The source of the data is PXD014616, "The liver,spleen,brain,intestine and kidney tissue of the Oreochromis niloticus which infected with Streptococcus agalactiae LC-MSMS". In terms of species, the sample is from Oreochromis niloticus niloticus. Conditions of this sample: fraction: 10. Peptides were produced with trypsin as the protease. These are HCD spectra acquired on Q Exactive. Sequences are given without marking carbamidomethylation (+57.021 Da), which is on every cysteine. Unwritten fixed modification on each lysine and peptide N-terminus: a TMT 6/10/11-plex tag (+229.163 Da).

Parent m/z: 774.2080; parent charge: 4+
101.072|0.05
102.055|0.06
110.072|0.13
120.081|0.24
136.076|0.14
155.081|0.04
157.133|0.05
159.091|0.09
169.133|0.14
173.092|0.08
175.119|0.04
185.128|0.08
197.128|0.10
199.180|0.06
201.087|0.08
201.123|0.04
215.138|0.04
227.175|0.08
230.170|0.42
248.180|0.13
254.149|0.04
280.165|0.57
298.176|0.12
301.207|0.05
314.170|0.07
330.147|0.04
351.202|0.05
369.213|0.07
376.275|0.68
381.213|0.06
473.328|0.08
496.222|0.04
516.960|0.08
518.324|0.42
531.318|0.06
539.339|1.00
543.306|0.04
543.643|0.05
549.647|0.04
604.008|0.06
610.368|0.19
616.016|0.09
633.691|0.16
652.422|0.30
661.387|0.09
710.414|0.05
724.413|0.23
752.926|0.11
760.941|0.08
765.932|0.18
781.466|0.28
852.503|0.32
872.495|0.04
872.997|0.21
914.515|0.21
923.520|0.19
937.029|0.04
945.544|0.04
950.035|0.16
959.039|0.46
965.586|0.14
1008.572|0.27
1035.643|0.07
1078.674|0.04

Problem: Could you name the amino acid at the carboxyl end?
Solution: It is lysine (K).

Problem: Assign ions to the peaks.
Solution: 376.28 (y1), 539.34 (y2), 652.42 (y3), 781.47 (y4), 852.50 (y5), 965.59 (y6), 1078.67 (y7), 301.21 (b1), 531.32 (b3), 1035.64 (b5), 518.32 (b5++), 610.37 (b7++), 724.41 (b9++), 873.00 (b12++), 923.52 (b13++), 959.04 (b14++), 1008.57 (b15++), 765.93 (b10-H2O++), 914.52 (b13-H2O++), 950.04 (b14-H2O++), 155.08 (int. TA-H2O), 157.13 (int. LA-CO), 169.13 (int. PV-CO), 173.09 (int. TA), 185.13 (int. LA), 197.13 (int. PV), 199.18 (int. IL-CO), 201.09 (int. AE), 201.12 (int. VT), 227.18 (int. IL), 280.17 (int. TPV-H2O), 298.18 (int. TPV), 314.17 (int. LAE), 330.15 (int. PMT), 369.21 (int. PVTA), 102.06 (imm(E)), 120.08 (imm(F)), 136.08 (imm(Y)), 230.17 (tag ion)

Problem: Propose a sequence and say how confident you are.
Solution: AMVFKPSPMTPVTAVILAEIYK (very high)

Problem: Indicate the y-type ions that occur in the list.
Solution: y1, y2, y3, y4, y5, y6 and y7.

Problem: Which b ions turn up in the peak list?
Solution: b1, b3, b5, b7, b9, b12, b13, b14 and b15.

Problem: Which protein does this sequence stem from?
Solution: Aldehyde dehydrogenase 9 family, member A1a, tandem duplicate 2 (ALDH9A1, A0A669D9C5), residues 187 to 208.